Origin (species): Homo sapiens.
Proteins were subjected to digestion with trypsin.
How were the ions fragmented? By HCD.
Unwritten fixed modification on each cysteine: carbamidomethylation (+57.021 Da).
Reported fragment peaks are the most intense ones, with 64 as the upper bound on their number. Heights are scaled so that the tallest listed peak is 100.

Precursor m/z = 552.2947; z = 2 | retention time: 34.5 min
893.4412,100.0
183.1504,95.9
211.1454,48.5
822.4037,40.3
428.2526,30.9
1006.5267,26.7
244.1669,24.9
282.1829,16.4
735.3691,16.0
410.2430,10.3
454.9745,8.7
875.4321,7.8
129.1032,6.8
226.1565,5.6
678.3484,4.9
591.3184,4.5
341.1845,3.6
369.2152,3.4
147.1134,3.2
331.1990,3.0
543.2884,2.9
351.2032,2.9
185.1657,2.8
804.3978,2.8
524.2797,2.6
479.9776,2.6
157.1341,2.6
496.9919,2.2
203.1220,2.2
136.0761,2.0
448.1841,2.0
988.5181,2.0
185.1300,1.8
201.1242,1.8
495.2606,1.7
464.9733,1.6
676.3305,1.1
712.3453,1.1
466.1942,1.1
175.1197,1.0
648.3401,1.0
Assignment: PLASGSYPSPK [99%]
Modifications: none
Precursor error: +8.1 ppm
Matched intensity: 93%
Bond coverage: 10 of 10
Protein: F-box only protein 42 (FBXO42, Q6P3S6)
Residues: 164-174
Taxon: Homo sapiens
Residues whose order the peaks leave open: none
Matched peaks:
893.4412,100.0 y9
183.1504,95.9 a2
211.1454,48.5 b2
822.4037,40.3 y8
428.2526,30.9 y4
1006.5267,26.7 y10
244.1669,24.9 y2
282.1829,16.4 b3
735.3691,16.0 y7
410.2430,10.3 y4-H2O
454.9745,8.7 none
875.4321,7.8 y9-H2O
129.1032,6.8 y1-H2O
226.1565,5.6 y2-H2O
678.3484,4.9 y6
591.3184,4.5 y5
341.1845,3.6 none
369.2152,3.4 b4
147.1134,3.2 y1
331.1990,3.0 y3
543.2884,2.9 parent-H2O²⁺
351.2032,2.9 b4-H2O
185.1657,2.8 none
804.3978,2.8 y8-H2O
524.2797,2.6 none
479.9776,2.6 none
157.1341,2.6 internal-LA-CO
496.9919,2.2 none
203.1220,2.2 none
136.0761,2.0 Imm-Y
448.1841,2.0 none
988.5181,2.0 y10-H2O
185.1300,1.8 internal-LA
201.1242,1.8 none
495.2606,1.7 b6-H2O
464.9733,1.6 none
676.3305,1.1 b7
712.3453,1.1 none
466.1942,1.1 none
175.1197,1.0 none
648.3401,1.0 a7